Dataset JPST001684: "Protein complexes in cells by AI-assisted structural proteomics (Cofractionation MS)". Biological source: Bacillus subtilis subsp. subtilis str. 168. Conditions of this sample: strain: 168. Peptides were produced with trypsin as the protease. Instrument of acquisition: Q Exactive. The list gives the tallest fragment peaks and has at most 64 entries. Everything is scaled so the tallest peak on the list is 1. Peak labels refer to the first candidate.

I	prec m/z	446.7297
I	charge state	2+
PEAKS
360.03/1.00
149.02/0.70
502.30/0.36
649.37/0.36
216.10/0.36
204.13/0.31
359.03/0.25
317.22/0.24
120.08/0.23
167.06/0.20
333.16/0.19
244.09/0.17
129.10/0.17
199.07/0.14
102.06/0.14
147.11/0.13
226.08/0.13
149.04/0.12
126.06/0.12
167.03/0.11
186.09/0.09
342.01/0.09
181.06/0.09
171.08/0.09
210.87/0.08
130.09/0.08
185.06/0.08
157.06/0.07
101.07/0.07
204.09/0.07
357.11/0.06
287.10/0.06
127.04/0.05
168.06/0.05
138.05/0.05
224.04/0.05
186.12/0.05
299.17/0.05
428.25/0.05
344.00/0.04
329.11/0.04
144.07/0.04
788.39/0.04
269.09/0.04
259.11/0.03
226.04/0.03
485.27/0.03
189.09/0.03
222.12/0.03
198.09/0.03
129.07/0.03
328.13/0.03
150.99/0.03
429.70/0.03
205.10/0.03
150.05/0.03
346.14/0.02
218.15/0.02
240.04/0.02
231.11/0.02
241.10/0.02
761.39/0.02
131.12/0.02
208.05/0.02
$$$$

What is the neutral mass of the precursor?
891.445 Da [(m/z − 1.00728) × 2].

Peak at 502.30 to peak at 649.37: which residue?
Spacing 147.07 -> phenylalanine (F), residue mass 147.07.

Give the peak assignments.
147.11 = y1 | 204.13 = y2 | 317.22 = y3 | 502.30 = y5 | 649.37 = y6 | 244.09 = b2 | 129.10 = y1-H2O | 130.09 = y1-NH3 | 186.12 = y2-H2O | 428.25 = y4-NH3 | 485.27 = y5-NH3 | 761.39 = y7-NH3 | 226.08 = b2-H2O | 216.10 = a2 | 299.17 = internal GQL | 333.16 = internal FGQ | 101.07 = immonium Q | 102.06 = immonium E | 120.08 = immonium F

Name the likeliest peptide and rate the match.
NEFGQLGK
Assignment confidence: 99%
Lower-ranked matches: nothing close

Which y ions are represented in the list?
y1, y2, y3, y5 and y6.